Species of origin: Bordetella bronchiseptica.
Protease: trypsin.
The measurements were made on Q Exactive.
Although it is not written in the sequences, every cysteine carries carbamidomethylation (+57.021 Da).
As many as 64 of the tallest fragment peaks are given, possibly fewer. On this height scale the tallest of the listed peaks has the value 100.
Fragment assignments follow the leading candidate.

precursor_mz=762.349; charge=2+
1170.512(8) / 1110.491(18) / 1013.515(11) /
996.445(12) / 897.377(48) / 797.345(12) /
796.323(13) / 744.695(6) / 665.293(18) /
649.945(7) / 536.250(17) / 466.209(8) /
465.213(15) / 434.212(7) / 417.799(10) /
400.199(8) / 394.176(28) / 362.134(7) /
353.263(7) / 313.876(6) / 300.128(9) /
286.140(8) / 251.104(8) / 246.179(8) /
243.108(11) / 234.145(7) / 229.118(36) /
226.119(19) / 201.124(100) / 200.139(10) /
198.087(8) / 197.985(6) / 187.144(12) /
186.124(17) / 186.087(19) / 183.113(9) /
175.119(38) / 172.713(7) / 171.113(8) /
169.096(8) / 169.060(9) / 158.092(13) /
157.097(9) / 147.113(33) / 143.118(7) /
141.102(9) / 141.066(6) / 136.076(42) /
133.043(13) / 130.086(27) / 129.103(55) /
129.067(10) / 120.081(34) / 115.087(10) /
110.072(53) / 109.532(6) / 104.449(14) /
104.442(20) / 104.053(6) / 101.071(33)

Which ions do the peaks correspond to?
{"147.113": "y1+ +K", "234.145": "y2+ +S", "394.176": "y3+ +C", "465.213": "y4+ +A", "536.250": "y5+ +A", "665.293": "y6+ +E", "897.377": "y8+ +TM", "996.445": "y9+ +V", "1110.491": "y10+ +N", "229.118": "b2+ +DL", "286.140": "b3+ +G", "129.103": "y1-H2O+", "130.086": "y1-NH3+", "201.124": "a2+", "300.128": "internal GQN", "101.071": "imm. Q", "104.053": "imm. M", "133.043": "imm. C(cam)"}

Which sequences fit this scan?
DLGQNVTMEAACSK - 0.99

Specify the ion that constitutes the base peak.
Identity of m/z 201.124: a2+ - the first 2 residues (DL), charge 1+, minus CO.

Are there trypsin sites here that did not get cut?
No.

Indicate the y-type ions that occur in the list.
y1, y2, y3, y4, y5, y6, y8, y9 and y10.